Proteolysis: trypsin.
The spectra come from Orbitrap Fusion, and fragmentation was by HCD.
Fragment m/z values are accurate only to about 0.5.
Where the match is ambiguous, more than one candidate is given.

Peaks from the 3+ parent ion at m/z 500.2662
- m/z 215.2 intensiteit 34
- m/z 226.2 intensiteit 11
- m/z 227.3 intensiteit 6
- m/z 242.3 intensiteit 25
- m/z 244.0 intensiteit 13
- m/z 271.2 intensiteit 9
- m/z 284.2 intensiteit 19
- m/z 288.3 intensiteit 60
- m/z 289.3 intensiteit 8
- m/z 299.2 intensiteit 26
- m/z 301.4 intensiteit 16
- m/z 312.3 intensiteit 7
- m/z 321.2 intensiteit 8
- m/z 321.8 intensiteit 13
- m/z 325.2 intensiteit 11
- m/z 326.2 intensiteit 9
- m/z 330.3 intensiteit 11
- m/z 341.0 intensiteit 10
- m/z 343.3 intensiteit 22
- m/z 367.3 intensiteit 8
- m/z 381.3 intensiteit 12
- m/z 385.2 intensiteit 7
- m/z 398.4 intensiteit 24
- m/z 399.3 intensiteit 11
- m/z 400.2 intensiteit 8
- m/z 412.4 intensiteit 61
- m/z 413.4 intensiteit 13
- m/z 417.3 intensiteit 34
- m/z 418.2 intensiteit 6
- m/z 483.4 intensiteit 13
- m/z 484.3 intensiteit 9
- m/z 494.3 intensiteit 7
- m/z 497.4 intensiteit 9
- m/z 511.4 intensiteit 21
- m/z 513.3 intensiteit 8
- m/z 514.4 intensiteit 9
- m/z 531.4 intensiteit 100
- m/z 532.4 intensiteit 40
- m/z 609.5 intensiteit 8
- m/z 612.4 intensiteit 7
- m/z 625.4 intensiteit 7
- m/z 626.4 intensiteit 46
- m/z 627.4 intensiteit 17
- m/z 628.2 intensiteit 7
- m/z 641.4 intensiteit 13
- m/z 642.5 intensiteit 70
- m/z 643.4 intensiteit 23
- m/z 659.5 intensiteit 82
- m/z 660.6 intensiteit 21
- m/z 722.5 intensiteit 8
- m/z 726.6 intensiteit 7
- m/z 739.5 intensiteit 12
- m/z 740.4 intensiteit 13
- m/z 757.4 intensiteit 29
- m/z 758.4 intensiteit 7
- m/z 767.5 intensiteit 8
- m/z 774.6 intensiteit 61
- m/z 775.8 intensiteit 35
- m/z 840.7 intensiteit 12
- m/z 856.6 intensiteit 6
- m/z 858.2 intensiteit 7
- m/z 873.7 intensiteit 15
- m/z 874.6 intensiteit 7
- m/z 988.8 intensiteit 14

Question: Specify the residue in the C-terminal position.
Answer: Arginine (R).

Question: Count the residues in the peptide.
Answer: It contains 13 residues.

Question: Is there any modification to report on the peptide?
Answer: None to report.

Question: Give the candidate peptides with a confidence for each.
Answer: IGIQVDVDQNEIR [99%]

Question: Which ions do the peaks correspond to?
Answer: y4 (531.4), y5 (659.5), b4 (412.4), y6 (774.6), y2 (288.3), b6 (626.4), y4 isotope (532.4), y3 (417.3), y6-NH3 (757.4), b5 (511.4), y5 isotope (660.6), b3 (284.2), b6 isotope (627.4), y7 (873.7), b4 isotope (413.4), y5-H2O (641.4), b8 (840.7), y5++ (330.3), y4-H2O (513.3), y6-NH3 isotope (758.4), y7 isotope (874.6), y3 isotope (418.2)

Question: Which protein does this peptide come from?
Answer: ATP-dependent RNA helicase DEAH11, chloroplastic (At4g01020, P0CE10), residues 990 to 1002 (shared; other genes: 4).

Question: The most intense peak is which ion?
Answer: The ion observed at m/z 531.4 is y4. It represents the last 4 residues (NEIR), charge 1+.

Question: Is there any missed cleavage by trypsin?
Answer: No missed sites.